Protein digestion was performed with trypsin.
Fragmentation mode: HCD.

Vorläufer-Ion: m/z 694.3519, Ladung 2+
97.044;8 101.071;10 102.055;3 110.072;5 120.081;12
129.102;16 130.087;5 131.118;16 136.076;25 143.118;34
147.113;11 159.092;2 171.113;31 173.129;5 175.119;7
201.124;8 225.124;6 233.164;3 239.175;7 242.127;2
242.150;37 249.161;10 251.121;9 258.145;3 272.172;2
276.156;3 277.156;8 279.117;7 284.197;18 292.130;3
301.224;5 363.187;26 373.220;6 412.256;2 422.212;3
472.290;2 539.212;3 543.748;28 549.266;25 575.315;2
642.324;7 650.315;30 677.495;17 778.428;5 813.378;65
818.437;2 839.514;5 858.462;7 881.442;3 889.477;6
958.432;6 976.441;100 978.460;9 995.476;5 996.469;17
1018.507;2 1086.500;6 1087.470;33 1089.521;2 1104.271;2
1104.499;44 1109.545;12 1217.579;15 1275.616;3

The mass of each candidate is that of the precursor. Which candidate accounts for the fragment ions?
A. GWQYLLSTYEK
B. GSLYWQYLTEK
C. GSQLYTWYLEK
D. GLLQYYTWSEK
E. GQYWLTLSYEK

D. For the b and y ions, the match counts are 2 for A, 3 for B, 4 for C, 13 for D and 2 for E.

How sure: 99%
Ions assigned:
ion	m/z
y(1)	147.11
y(2)	276.16
y(3)	363.19
y(4)	549.27
y(5)	650.32
y(6)	813.38
y(7)	976.44
y(8)	1104.50
y(9)	1217.58
b(2)	171.11
b(3)	284.20
b(4)	412.26
b(5)	575.32
y(1)-H2O	129.10
y(1)-NH3	130.09
y(2)-H2O	258.15
y(7)-H2O	958.43
y(8)-NH3	1087.47
y(8)-H2O^2	543.75
a(2)	143.12
int LQ	242.15
int QY	292.13
imm(Q)	101.07
imm(E)	102.06
imm(Y)	136.08
imm(W)	159.09